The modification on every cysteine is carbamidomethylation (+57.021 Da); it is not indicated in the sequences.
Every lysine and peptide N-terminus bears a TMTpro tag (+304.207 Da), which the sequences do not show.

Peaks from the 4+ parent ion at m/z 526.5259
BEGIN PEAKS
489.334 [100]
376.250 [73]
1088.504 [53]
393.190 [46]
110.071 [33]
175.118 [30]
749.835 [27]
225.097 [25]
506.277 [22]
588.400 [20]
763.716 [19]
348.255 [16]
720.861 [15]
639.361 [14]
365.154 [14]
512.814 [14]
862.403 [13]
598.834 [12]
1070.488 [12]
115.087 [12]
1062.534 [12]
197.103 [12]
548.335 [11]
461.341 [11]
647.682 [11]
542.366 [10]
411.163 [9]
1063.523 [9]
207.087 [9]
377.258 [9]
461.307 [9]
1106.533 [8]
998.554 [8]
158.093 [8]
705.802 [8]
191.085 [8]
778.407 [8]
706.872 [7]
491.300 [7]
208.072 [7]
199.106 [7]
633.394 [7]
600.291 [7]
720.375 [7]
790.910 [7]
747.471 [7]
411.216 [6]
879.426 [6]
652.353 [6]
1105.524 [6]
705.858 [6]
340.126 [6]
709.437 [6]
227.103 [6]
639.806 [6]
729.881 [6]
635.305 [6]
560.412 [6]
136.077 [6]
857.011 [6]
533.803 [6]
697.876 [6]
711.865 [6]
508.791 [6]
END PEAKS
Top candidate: ALVADSHPESER[Deamidated]ISMR, probability 0.90
Mods: citrullination on R12
Formula: C82[13C]7H148N24[15N]2O30S
Share of listed intensity explained: 65%
Bond coverage: 9 of 15
Protein: Spectrin beta chain, non-erythrocytic 1 (SPTBN1, Q01082)
Location: 1657-1672
Organism: Homo sapiens
Precursor neutral mass: 2102.074 Da
Assignments:
BEGIN PEAKS
489.334 [100] "b2"
376.250 [73] "b1"
1088.504 [53] "y9-NH3"
393.190 [46] "y3"
110.071 [33] "immonium H"
175.118 [30] "y1"
749.835 [27] "y13-NH3++"
225.097 [25] "int SH"
506.277 [22] "y4"
588.400 [20] "b3"
763.716 [19] "none"
348.255 [16] "a1"
720.861 [15] "b11++"
639.361 [14] "none"
365.154 [14] "none"
512.814 [14] "none"
862.403 [13] "y7-NH3"
598.834 [12] "none"
1070.488 [12] "none"
115.087 [12] "none"
1062.534 [12] "none"
197.103 [12] "y3++"
548.335 [11] "none"
461.341 [11] "a2"
647.682 [11] "none"
542.366 [10] "none"
411.163 [9] "int ADSH"
1063.523 [9] "none"
207.087 [9] "int SH-H2O"
377.258 [9] "none"
461.307 [9] "none"
1106.533 [8] "y9 isotope"
998.554 [8] "b7"
158.093 [8] "y1-NH3"
705.802 [8] "none"
191.085 [8] "none"
778.407 [8] "none"
706.872 [7] "none"
491.300 [7] "none"
208.072 [7] "none"
199.106 [7] "int PE-CO"
633.394 [7] "none"
600.291 [7] "none"
720.375 [7] "none"
790.910 [7] "none"
747.471 [7] "none"
411.216 [6] "none"
879.426 [6] "y7"
652.353 [6] "none"
1105.524 [6] "y9"
705.858 [6] "none"
340.126 [6] "int DSH"
709.437 [6] "none"
227.103 [6] "int PE"
639.806 [6] "none"
729.881 [6] "none"
635.305 [6] "none"
560.412 [6] "a3"
136.077 [6] "none"
857.011 [6] "none"
533.803 [6] "none"
697.876 [6] "none"
711.865 [6] "b11-H2O++"
508.791 [6] "none"
END PEAKS

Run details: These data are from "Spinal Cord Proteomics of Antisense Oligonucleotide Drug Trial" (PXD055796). This one is from Homo sapiens. The protein sample was treated with trypsin for digestion. Fragmentation was carried out by HCD, with Orbitrap Astral as the instrument.